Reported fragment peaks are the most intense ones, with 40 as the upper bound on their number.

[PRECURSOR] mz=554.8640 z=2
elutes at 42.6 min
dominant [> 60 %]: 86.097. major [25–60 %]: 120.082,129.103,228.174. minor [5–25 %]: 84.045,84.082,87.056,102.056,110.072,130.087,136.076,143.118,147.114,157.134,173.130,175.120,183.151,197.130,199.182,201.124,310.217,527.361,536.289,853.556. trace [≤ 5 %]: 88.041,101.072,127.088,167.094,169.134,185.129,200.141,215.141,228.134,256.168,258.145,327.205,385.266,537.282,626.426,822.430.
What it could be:
- (+57.02)-VVNIVPVIAK	tentative, 40%
Peak annotations: immonium K-NH3 84.082; immonium L/I 86.097; immonium N 87.056; a1 129.103; y1-NH3 130.087; y1 147.114; internal-IA-CO 157.134; internal-VP-CO 169.134; internal-IA 185.129; internal-VP 197.130; y2-H2O 200.141; y2-NH3 201.124; internal-NI 228.134; a2 228.174; b2 256.168; internal-IVP 310.217; internal-VNI 327.205; y5 527.361; y6 626.426; y8 853.556

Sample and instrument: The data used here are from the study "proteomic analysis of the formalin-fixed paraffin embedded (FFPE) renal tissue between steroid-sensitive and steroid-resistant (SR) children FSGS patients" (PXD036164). The sample was taken from Homo sapiens. Pediatric focal segmental glomerulosclerosis patients were compared by steroid response to find proteins and pathways linked to steroid resistance. Formalin-fixed paraffin-embedded renal biopsies from steroid-sensitive and steroid-resistant patients were profiled by label-free LC-MS/MS proteomics. Conditions of this sample: material: kidney biopsy, formalin-fixed paraffin-embedded; clinical group: focal segmental glomerulosclerosis (children). The protease used was trypsin. Instrument = Q Exactive HF; fragmentation = HCD.